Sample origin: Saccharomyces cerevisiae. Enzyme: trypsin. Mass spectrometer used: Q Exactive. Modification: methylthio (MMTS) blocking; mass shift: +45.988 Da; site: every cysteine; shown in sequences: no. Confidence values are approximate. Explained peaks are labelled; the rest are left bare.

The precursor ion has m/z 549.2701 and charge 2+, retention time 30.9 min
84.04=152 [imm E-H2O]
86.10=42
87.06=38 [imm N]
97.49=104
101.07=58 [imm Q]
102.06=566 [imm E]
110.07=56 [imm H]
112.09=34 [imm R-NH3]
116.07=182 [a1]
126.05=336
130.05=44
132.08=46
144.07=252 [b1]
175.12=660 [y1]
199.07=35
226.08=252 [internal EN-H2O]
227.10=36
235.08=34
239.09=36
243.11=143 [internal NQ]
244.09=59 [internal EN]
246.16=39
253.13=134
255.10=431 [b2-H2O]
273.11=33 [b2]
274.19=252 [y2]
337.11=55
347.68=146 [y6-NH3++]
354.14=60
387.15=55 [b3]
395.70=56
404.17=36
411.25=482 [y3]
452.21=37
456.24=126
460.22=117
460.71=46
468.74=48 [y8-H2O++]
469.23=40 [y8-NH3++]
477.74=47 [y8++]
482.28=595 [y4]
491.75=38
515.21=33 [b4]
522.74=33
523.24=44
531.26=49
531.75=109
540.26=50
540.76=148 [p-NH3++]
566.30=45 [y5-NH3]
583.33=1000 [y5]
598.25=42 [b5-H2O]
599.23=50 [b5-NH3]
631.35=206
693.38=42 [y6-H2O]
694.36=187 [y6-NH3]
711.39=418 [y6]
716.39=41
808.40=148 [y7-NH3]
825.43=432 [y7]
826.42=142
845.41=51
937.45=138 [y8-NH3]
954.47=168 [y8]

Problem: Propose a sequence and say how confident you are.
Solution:
1. (ac)-TENQTAHVR, 0.99

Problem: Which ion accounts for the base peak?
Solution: The signal at m/z 583.33 is annotated y5: the last 5 residues (TAHVR), charge 1+.